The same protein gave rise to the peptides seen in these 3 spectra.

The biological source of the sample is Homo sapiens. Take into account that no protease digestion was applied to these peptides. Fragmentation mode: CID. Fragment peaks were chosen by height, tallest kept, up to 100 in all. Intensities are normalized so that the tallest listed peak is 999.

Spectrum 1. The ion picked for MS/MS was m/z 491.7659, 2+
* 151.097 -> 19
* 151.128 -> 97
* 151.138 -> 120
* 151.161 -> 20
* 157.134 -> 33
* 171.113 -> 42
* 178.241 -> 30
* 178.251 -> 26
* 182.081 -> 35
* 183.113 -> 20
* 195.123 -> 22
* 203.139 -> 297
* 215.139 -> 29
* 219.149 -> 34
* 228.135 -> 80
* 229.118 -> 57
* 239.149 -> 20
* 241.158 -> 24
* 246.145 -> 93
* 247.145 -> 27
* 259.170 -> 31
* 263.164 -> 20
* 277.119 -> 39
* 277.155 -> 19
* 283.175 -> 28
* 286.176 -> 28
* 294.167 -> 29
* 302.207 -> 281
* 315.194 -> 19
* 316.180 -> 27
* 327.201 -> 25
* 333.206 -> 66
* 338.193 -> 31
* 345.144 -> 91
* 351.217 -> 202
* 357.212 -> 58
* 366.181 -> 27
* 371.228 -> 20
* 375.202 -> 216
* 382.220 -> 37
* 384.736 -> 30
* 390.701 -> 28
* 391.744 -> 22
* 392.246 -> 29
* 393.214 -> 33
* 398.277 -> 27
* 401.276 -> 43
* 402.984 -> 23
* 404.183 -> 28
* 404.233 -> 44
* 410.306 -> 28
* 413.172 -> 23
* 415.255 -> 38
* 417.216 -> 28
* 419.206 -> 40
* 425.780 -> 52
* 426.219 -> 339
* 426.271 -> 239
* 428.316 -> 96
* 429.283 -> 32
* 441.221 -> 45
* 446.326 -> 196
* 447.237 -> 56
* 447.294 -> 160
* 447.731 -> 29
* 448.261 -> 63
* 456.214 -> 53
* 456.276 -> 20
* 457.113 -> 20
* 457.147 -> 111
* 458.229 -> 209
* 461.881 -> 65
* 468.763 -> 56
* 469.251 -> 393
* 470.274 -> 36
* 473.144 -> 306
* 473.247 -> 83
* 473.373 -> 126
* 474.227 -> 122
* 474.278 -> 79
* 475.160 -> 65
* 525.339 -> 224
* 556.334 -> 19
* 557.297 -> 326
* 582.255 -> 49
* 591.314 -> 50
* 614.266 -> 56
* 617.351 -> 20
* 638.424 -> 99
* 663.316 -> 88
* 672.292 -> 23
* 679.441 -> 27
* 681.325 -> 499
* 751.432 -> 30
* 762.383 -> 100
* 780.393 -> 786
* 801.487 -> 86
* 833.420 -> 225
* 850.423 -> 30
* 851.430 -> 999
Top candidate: FAFESVVAI [99%]
Peak annotations: 203.139 [y2], 286.176 [SVV internal], 302.207 [y3], 357.212 [SVVA internal], 366.181 [b3], 401.276 [y4], 582.255 [b5], 617.351 [y6], 663.316 [b6-H2O], 681.325 [b6], 762.383 [b7-H2O], 780.393 [b7], 833.420 [b8-H2O], 851.430 [b8]

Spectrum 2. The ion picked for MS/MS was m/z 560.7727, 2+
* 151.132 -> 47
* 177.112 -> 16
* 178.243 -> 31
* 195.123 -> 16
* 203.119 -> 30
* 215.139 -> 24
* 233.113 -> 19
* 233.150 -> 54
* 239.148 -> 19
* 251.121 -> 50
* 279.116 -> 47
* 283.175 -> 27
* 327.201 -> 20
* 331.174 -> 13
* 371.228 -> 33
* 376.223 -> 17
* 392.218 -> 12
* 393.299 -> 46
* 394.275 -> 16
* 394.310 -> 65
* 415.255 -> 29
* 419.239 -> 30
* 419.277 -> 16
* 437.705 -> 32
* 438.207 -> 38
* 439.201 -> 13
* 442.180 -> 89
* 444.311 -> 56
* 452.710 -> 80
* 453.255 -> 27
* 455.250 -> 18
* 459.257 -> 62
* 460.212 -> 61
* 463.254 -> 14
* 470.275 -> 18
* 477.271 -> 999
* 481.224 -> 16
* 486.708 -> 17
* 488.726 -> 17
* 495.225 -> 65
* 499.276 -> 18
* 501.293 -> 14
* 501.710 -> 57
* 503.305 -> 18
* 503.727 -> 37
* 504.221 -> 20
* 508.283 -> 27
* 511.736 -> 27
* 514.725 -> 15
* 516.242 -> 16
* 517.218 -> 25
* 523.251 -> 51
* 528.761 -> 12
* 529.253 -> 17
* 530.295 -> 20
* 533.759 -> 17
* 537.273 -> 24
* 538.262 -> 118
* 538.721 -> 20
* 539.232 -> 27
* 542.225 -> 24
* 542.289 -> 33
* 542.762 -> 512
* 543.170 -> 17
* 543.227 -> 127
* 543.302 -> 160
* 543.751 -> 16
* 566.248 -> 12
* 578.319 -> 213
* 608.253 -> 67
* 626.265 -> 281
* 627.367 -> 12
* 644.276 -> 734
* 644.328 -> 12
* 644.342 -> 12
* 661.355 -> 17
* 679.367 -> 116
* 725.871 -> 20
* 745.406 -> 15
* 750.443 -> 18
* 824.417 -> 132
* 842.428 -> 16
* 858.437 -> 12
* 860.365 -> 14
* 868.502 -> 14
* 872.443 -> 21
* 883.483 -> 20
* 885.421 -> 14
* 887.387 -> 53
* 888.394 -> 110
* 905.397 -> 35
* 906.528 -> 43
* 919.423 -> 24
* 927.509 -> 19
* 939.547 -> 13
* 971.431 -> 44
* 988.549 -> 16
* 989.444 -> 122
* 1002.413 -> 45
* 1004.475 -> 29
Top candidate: FMYTTPFTL [99%]
Peak annotations: 215.139 [y2-H2O], 233.150 [y2], 251.121 [a2], 279.116 [b2], 442.180 [b3], 459.257 [y4-H2O], 477.271 [y4], 543.227 [b4], 578.319 [y5], 626.265 [b5-H2O], 644.276 [b5], 661.355 [y6-H2O], 679.367 [y6], 824.417 [y7-H2O], 842.428 [y7], 888.394 [b7], 971.431 [b8-H2O], 989.444 [b8]

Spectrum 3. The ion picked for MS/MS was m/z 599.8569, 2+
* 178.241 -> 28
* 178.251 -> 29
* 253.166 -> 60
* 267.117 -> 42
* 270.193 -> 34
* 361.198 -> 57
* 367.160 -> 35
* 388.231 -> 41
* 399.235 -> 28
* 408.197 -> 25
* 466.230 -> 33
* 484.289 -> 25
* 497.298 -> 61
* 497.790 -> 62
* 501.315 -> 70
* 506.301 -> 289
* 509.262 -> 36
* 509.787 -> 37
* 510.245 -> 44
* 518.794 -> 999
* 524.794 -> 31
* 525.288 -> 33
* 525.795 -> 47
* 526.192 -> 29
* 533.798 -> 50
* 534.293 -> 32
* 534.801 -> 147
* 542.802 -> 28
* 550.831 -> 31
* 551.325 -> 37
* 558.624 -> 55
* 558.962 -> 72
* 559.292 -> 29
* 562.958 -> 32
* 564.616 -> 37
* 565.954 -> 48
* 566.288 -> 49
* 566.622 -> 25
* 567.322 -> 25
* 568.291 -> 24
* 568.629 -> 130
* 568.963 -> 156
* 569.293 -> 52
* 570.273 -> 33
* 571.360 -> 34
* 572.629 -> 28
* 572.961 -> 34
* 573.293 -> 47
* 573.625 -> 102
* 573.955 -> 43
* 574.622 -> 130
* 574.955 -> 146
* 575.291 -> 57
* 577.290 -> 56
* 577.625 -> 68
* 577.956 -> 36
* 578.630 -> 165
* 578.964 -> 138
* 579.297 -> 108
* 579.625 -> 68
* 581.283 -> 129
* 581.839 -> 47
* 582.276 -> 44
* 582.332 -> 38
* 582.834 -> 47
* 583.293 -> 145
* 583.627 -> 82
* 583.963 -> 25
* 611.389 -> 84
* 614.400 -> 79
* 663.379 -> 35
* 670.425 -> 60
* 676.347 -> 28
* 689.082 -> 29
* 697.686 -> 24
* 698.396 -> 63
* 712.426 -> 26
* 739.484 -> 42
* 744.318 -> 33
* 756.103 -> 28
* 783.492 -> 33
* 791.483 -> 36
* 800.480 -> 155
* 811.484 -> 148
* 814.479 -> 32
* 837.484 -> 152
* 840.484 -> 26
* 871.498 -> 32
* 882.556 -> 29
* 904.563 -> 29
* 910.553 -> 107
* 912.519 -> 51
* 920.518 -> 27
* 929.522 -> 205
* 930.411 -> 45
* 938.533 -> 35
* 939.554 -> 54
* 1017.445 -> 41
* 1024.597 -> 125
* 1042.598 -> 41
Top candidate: IREWLIVNR [99%]
Peak annotations: 253.166 [b2-NH3], 270.193 [b2], 388.231 [y3], 399.235 [b3], 484.289 [y4-NH3], 501.315 [y4], 534.801 [y8-NH3²⁺], 568.291 [b4-NH3], 614.400 [y5], 698.396 [b5], 783.492 [a6], 800.480 [y6], 811.484 [b6], 882.556 [a7], 910.553 [b7], 929.522 [y7], 1024.597 [b8]

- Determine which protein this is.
  Dedicator of cytokinesis protein 8 (DOCK8, Q8NF50).